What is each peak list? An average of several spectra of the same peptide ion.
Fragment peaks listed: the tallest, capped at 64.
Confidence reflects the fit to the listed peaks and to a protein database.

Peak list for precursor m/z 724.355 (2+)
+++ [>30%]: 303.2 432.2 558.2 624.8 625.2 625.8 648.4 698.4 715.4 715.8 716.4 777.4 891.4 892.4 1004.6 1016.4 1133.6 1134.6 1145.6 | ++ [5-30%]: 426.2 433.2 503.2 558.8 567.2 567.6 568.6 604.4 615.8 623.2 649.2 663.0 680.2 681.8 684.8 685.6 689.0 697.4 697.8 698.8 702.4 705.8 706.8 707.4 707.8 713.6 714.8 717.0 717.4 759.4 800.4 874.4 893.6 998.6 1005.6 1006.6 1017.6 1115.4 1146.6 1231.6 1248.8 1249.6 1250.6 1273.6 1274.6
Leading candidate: AKDELNETDEKR
Certainty: confident
Modified residues: none
Chemical formula: C58H98N18O25
Explained intensity: 50%
Backbone bonds with an ion: 10 of 11
Labelled peaks: y2 at 303.2, b4-H2O at 426.2, y3 at 432.2, y3 isotope at 433.2, y10^2+ at 624.8, y5 at 648.4, y11^2+ at 689.0, parent-H2O^2+ at 715.8, y6-H2O at 759.4, y6 at 777.4, b7 at 800.4, y7-NH3 at 874.4, y7 at 891.4, y7 isotope at 892.4, y8 at 1004.6, y8 isotope at 1005.6, b9 at 1016.4, b9 isotope at 1017.6, y9 at 1133.6, y9 isotope at 1134.6, b10 at 1145.6, b10 isotope at 1146.6, y10-NH3 at 1231.6, b11 at 1273.6, b11 isotope at 1274.6

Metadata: Species: Danio rerio. Tandem mass spectra were obtained by CID. MS2 resolution: low (0.5 m/z tolerance).